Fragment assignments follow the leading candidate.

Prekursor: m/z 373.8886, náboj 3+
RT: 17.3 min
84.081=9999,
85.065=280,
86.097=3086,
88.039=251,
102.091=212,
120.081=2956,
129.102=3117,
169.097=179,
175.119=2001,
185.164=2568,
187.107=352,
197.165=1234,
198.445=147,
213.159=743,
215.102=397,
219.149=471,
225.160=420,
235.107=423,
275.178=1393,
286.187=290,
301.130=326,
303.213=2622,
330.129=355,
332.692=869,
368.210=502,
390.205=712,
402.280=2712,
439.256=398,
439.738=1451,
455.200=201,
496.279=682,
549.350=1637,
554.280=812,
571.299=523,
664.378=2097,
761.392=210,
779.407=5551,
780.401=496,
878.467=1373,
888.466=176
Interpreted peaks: y1 = 175.119, y2 = 303.213, y3 = 402.280, y4 = 549.350, y4^2 = 275.178, y5 = 664.378, y5^2 = 332.692, y6 = 779.407, y6^2 = 390.205, y7 = 878.467, y7^2 = 439.738, y8^2 = 496.279, b5 = 571.299, y2-NH3 = 286.187, y6-H2O = 761.392, b2-NH3 = 225.160, b4-NH3 = 439.256, b5-NH3 = 554.280, precursor-NH3^3 = 368.210, int. IV-CO = 185.164, int. VD-CO = 187.107, int. IV = 213.159, int. VD = 215.102, int. VDD = 330.129, immonium K-NH3 = 84.081, immonium L/I = 86.097, immonium D = 88.039, immonium F = 120.081
Possible sequences:
#1 KIVDDFVKR (confidence 0.99)
Mods: none; Molecular formula: C51H86N14O14; Calculated monoisotopic mass: 1118.6448 Da; Precursor mass error: -0.7 ppm; Backbone bonds with an ion: 8 of 8; From protein: N-acetylglucosamine-induced protein 1 (SMACR_08878, A0A8S9A4X3); Residues: 264-272; Measured neutral mass: 1118.644 Da; Order not shown by the fragments: none

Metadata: Species of origin: Sordaria macrospora. Recorded for this sample: strain: R19027 (wild type); genotype: wild type; genome: PRJNA391581; material: mycelium; time: 7 days; medium: BMM liquid medium; method: trypsin digestion, pH 8. Proteolytic enzyme: trypsin.